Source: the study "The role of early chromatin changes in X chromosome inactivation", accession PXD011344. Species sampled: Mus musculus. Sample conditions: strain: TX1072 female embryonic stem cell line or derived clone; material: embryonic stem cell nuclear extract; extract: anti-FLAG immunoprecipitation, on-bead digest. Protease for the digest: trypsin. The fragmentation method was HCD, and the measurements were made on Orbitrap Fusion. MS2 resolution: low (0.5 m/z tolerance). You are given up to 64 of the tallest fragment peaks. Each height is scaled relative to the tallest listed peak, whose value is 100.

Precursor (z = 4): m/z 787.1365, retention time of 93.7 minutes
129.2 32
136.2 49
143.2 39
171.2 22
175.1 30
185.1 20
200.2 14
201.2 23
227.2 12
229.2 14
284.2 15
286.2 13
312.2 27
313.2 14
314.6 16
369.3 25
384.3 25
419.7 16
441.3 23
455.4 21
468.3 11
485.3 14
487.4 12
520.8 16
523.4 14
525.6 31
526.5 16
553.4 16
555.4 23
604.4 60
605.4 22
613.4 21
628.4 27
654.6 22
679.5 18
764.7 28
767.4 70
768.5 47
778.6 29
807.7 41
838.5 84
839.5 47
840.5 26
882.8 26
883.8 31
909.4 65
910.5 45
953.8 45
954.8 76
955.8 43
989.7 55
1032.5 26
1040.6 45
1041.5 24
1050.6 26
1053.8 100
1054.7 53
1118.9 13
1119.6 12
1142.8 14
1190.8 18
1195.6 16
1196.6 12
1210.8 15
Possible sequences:
1) GLLSELLHNCDGQLKGEVAQMAAYYEHR, 99%
PTMs: none | Calculated mass: 3144.5121 Da | Precursor mass error: +1.5 ppm | Share of listed intensity explained: 54% | Cleavages seen: 15 of 27 | Protein match: Replication factor C subunit 3 (Rfc3, Q8R323) | Organism: Mus musculus
Peak identities:
129.2 32 none
136.2 49 immonium Y
143.2 39 a2
171.2 22 b2
175.1 30 y1
185.1 20 none
200.2 14 none
201.2 23 none
227.2 12 none
229.2 14 none
284.2 15 b3
286.2 13 none
312.2 27 y2
313.2 14 none
314.6 16 none
369.3 25 none
384.3 25 y5^2
419.7 16 none
441.3 23 y3
455.4 21 y7^2
468.3 11 none
485.3 14 none
487.4 12 none
520.8 16 y8^2
523.4 14 none
525.6 31 none
526.5 16 none
553.4 16 none
555.4 23 none
604.4 60 y4
605.4 22 y4 isotope
613.4 21 b6
628.4 27 none
654.6 22 none
679.5 18 none
764.7 28 none
767.4 70 y5
768.5 47 none
778.6 29 none
807.7 41 y21^3
838.5 84 y6
839.5 47 y6 isotope
840.5 26 none
882.8 26 none
883.8 31 y15^2
909.4 65 y7
910.5 45 y7 isotope
953.8 45 none
954.8 76 none
955.8 43 none
989.7 55 b19^2
1032.5 26 none
1040.6 45 y8
1041.5 24 y8 isotope
1050.6 26 none
1053.8 100 b20^2
1054.7 53 none
1118.9 13 none
1119.6 12 none
1142.8 14 none
1190.8 18 none
1195.6 16 b11
1196.6 12 b11 isotope
1210.8 15 y21^2